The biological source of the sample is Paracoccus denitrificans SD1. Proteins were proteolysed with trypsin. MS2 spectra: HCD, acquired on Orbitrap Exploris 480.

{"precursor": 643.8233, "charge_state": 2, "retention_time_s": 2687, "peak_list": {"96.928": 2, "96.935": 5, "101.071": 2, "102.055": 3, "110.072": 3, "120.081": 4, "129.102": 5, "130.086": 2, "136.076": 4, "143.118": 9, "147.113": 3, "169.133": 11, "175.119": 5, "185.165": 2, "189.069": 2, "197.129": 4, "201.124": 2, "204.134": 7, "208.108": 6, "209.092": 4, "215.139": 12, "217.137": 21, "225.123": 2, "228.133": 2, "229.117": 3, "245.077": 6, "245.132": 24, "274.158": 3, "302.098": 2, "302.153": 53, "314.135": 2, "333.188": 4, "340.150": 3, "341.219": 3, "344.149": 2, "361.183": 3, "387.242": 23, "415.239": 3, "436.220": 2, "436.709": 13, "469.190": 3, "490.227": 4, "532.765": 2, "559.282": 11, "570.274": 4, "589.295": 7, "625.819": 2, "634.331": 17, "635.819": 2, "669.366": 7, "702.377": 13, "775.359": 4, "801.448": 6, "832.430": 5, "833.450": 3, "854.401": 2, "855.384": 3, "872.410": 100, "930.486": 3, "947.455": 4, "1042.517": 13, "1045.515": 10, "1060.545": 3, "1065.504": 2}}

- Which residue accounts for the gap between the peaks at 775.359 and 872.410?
  gap=97.051; residue=proline (P); residue mass=97.053

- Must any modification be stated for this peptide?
  No, nothing to report.

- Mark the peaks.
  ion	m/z
imm E	102.055
y1+	175.119
internal MG	189.069
a2+	217.137
b2+	245.132
a3+	274.158
b3+	302.153
internal PSE	314.135
y3+	333.188
a4+	387.242
b4+	415.239
y8++	436.709
y5+	559.282
y7+	775.359
y8-H2O+	854.401
y8-NH3+	855.384
y8+	872.410
y10+	1042.517

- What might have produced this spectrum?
  LMGIPSEPEGTR - 99%
Another precursor seems to contribute: EIDEVLVEGER [z=2] - y3+ 361.183, y4+ 490.227, y5+ 589.295, y6+ 702.377, y7+ 801.448, y8+ 930.486, y9+ 1045.515